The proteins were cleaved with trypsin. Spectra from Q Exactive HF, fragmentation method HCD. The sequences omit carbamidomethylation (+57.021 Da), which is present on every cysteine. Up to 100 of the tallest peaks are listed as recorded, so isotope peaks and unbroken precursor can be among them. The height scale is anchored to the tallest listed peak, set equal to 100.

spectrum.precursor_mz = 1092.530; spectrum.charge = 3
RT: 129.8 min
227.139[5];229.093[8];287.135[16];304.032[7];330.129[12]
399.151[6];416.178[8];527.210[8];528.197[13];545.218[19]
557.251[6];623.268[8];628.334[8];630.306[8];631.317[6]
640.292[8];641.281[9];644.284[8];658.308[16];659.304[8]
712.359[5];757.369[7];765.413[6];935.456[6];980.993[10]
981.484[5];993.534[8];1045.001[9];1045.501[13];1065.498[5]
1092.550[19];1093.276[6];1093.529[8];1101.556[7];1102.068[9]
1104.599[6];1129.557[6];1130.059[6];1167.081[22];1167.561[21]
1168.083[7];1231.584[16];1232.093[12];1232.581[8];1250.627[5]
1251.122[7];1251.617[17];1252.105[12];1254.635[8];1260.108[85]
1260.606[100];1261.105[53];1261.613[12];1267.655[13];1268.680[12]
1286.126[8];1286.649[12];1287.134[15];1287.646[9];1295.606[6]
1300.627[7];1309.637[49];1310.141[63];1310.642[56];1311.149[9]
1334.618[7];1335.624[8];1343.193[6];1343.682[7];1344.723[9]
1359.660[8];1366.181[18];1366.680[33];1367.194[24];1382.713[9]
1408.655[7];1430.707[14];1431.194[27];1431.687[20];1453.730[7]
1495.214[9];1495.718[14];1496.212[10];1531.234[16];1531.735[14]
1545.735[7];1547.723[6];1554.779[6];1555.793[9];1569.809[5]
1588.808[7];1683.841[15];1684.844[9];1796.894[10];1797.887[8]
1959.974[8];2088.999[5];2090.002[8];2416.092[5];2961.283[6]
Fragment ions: y9 (1104.599), y10 +Y (1267.655), y11 +D (1382.713), y12 +A (1453.730), y13 +T (1554.779), y14 +E (1683.841), y15 +L (1796.894), y16 +Y (1959.974), y17 +E (2088.999), y17 2+ (1045.001), y18 2+ +L (1101.556), y19 2+ +M (1167.081), y20 2+ +E (1231.584), y21 2+ +G (1260.108), y22 2+ +V (1309.637), y23 2+ +I (1366.181), y24 2+ +E (1430.707), y25 2+ +E (1495.214), b3 +TNA (287.135), b4 +E (416.178), b5 +E (545.218), b6 +I (658.308), b7 +V (757.369), y10-NH3 (1250.627), y21-NH3 2+ (1251.617), y22-H2O 2+ (1300.627), b4-NH3 (399.151), b5-H2O (527.210), b5-NH3 (528.197), b6-H2O (640.292), b6-NH3 (641.281), a6 (630.306), int AEE (330.129), y17 2+ iso1 (1045.501), y20 2+ iso1 (1232.093), y21 2+ iso1 (1260.606), y21 2+ iso2 (1261.105), y21 2+ iso3 (1261.613), y22 2+ iso1 (1310.141), y22 2+ iso2 (1310.642), y22 2+ iso3 (1311.149), y23 2+ iso1 (1366.680), y25 2+ iso1 (1495.718), y25 2+ iso2 (1496.212), y13 iso1 (1555.793), y14 iso1 (1684.844), y15 iso1 (1797.887), y17 iso1 (2090.002)
Hits:
  TNAEEIVGEMLEYLETADYSIREEMVLK	firm
Molecular formula: C142H227N33O51S2 | Theoretical neutral mass: 3274.5625 Da | Backbone bonds with an ion: 17 of 27 | Measured neutral mass: 3274.568 Da | Order taken from the database: T1-A3, S20-K28